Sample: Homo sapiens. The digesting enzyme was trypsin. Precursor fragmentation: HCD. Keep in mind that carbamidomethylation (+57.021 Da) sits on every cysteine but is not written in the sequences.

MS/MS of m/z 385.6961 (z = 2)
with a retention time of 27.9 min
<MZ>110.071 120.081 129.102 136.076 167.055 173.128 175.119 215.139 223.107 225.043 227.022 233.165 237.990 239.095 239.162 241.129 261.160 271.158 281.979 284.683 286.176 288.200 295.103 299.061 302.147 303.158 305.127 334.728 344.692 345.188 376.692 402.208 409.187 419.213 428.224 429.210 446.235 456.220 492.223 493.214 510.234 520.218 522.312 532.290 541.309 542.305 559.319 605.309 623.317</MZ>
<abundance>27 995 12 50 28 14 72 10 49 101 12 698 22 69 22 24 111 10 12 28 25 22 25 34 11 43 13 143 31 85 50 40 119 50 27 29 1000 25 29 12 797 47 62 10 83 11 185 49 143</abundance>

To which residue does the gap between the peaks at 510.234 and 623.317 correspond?
Spacing 113.083 -> leucine or isoleucine (L/I), residue mass 113.084.

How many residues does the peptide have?
Length: 6 residues.

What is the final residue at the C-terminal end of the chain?
Arginine, symbol R.

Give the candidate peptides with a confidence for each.
FLTSM[Oxidation]R (very likely, 95%)

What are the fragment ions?
120.081  immonium F
175.119  y_1
215.139  int LT
233.165  a_2
261.160  b_2
303.158  y_5-H2O++
305.127  y_2-NH3
345.188  y_3-CH4SO
376.692  parent-H2O++
409.187  y_3
446.235  y_4-CH4SO
492.223  y_4-H2O
510.234  y_4
559.319  y_5-CH4SO
605.309  y_5-H2O
623.317  y_5

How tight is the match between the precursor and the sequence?
Theory gives m/z 385.6969; the error is then -2.1 ppm.

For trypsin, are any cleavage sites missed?
None.